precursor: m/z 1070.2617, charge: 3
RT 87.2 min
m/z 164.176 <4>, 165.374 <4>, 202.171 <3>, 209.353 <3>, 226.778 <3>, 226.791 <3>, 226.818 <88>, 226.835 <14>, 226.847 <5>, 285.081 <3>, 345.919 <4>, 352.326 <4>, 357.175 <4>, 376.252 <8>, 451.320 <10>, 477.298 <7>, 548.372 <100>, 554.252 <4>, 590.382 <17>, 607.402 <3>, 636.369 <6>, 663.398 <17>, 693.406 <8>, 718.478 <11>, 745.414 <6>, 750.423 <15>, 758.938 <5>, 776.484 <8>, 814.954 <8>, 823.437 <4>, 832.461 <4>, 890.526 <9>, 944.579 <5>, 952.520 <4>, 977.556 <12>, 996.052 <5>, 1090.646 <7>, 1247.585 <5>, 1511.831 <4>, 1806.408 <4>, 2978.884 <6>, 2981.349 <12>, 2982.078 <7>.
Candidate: ATLK[TMTpro]PEGQAALDQLYSQLSNLDPK[TMTpro] (confident, 99%)
Mods: a TMTpro tag on K4 and a TMTpro tag on K24 | Formula: C130[13C]14H236N32[15N]4O45 | Theoretical neutral mass: 3207.7636 Da | Mass error: -0.1 ppm | Explained intensity: 45% | Bonds covered: 12 of 23 | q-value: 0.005 | Neutral mass: 3207.763 Da
What each peak is:
- int(LDQ), 357.18
- y1+, 451.32
- y2+, 548.37
- int(PEGQAA), 554.25
- b10++, 636.37
- y3+, 663.40
- b4+, 718.48
- b12++, 750.42
- y4+, 776.48
- y5+, 890.53
- b6+, 944.58
- b15++, 952.52
- y6+, 977.56
- y7+, 1090.65

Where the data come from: Cleavage enzyme: trypsin. The peptides were measured on Orbitrap Fusion Lumos.